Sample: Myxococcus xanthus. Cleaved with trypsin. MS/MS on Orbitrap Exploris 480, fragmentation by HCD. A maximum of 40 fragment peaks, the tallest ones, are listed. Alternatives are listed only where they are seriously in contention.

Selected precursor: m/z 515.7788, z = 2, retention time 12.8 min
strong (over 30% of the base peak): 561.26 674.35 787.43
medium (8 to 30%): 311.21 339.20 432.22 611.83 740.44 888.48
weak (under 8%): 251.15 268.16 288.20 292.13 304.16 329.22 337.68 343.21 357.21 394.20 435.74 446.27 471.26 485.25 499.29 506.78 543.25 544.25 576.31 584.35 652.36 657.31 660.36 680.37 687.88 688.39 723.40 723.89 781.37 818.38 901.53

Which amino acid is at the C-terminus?
Arginine (R).

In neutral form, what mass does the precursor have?
The expression (m/z − 1.00728) × 2 evaluates to 1029.543 Da.

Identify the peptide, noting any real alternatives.
AATLIEQER (0.99)

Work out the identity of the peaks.
304.16 (y(2)), 329.22 (a(4)), 337.68 (y(5)(2+)), 339.20 (b(4)-H2O), 357.21 (b(4)), 432.22 (y(3)), 435.74 (y(7)-H2O(2+)), 471.26 (y(8)-H2O(2+)), 506.78 (precursor-H2O(2+)), 543.25 (y(4)-H2O), 561.26 (y(4)), 674.35 (y(5)), 787.43 (y(6)), 888.48 (y(7))